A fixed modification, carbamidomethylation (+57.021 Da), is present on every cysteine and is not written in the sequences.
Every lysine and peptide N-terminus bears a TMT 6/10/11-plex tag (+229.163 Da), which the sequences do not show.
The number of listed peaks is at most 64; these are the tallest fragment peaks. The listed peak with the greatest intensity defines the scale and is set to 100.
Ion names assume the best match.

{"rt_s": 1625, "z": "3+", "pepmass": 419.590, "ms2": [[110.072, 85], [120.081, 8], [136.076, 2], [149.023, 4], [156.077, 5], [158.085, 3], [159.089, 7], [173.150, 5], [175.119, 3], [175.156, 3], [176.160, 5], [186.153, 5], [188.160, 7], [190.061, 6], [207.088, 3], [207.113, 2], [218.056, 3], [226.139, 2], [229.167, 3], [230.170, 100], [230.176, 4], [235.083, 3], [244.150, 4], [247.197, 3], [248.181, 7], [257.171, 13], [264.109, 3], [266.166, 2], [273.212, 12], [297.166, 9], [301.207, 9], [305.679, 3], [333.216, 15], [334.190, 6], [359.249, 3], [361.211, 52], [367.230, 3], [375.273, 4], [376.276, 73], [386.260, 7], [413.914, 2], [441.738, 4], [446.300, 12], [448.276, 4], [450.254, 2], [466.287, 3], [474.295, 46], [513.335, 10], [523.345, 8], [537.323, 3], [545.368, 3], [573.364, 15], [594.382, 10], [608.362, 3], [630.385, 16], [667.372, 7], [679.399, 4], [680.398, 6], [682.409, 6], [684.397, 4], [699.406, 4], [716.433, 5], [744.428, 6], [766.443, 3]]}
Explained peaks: 376.276 y(1), 513.335 y(2), 257.171 y(2)^2, 684.397 y(4), 361.211 b(1), 474.295 b(2), 573.364 b(3), 630.385 b(4), 744.428 b(5), 359.249 y(1)-NH3, 305.679 y(3)-NH3^2, 667.372 y(4)-NH3, 334.190 y(4)-NH3^2, 766.443 y(5)-NH3, 333.216 a(1), 446.300 a(2), 545.368 a(3), 716.433 a(5), 413.914 parent-NH3^3, 110.072 immonium H, 230.170 intact tag
Proposed sequence: MIVGNHK - 99%
PTMs: only the fixed ones; Chemical formula: C50[13C]8H99N13[15N]2O13S; Cleavages seen: 6 of 6; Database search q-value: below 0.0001; Source protein: Glycerol-3-phosphate acyltransferase 4 (GPAT4, Q86UL3); Protein's organism: Homo sapiens; Measured neutral mass: 1255.748 Da

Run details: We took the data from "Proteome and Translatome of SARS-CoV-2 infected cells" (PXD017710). Sample organism: Homo sapiens. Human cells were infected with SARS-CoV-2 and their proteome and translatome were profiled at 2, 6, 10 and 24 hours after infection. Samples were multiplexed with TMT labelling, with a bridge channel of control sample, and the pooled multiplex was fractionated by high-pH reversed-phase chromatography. Recorded for this sample: run type: fraction series; material: cells; fraction: 7. The peptides come from proteins digested with trypsin. Instrument: Q Exactive HF (fragmentation by HCD).